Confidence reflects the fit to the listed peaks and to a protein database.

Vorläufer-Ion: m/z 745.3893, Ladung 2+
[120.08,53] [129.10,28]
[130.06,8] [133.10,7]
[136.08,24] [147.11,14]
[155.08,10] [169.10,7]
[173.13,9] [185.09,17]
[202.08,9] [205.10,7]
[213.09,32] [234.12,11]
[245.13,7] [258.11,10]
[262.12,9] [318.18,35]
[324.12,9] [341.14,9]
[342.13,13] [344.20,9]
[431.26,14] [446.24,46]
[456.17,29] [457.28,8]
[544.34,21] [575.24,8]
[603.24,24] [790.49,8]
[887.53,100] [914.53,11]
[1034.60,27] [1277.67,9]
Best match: DPENFPFVLLGNK [secure]
Molecular formula: C70H104N16O20
Theoretical neutral mass: 1488.7613 Da
Precursor mass error: +1.9 ppm
Explained intensity: 75%
Cleavages seen: 9 of 12
Neutral mass: 1488.764 Da
Ions assigned: y1 at 147.11; y3 at 318.18; y4 at 431.26; y5 at 544.34; y7 at 790.49; y8 at 887.53; y9 at 1034.60; b2 at 213.09; b3 at 342.13; b4 at 456.17; b5 at 603.24; y1-18 at 129.10; b3-18 at 324.12; a2 at 185.09; a5 at 575.24; internal-NF-28 at 234.12; internal-FP at 245.13; internal-NF at 262.12; internal-PEN at 341.14; internal-PFV at 344.20; F immonium at 120.08

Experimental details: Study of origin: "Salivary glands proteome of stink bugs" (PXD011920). Proteolysis was carried out with trypsin. Spectrometer: Q Exactive Plus.